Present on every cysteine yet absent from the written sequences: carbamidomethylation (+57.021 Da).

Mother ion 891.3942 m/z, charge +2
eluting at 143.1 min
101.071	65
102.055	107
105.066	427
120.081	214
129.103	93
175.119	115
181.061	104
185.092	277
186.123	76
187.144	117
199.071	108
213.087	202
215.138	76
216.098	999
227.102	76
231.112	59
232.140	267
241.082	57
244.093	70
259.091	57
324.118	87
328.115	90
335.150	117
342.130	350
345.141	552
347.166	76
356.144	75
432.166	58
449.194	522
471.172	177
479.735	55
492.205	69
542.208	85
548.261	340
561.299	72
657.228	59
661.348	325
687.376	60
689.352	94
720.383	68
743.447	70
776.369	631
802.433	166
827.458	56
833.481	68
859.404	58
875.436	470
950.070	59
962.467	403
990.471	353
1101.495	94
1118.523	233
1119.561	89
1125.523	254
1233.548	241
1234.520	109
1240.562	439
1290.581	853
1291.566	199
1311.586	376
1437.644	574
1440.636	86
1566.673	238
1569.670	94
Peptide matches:
  SQEFGDQDVDLVNCR [0.99]
PTMs: only the fixed ones; Calculated monoisotopic mass: 1780.7686 Da; Mass error: +2.9 ppm; Matched intensity: 58%; Bond coverage: 13 of 14; Protein match: Lysine-specific demethylase 3B (KDM3B, Q7LBC6); Position in protein: 1435-1449; Taxon: Homo sapiens
Assigned peaks:
y(1) 175.119
y(2) 335.150
y(3) 449.194
y(4) 548.261
y(5) 661.348
y(6) 776.369
y(7) 875.436
y(8) 990.471
y(9) 1118.523
y(10) 1233.548
y(11) 1290.581
y(12) 1437.644
y(13) 1566.673
b(2) 216.098
b(3) 345.141
b(4) 492.205
b(11) 1234.520
y(3)-NH3 432.166
y(9)-NH3 1101.495
b(2)-NH3 199.071
b(3)-NH3 328.115
internal DQ 244.093
immonium Q 101.071
immonium E 102.055
immonium F 120.081

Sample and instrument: Taxonomy: Homo sapiens. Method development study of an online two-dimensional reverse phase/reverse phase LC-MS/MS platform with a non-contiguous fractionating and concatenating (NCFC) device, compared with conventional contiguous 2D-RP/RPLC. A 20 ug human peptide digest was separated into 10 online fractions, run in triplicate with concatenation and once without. Fragmentation mode: HCD.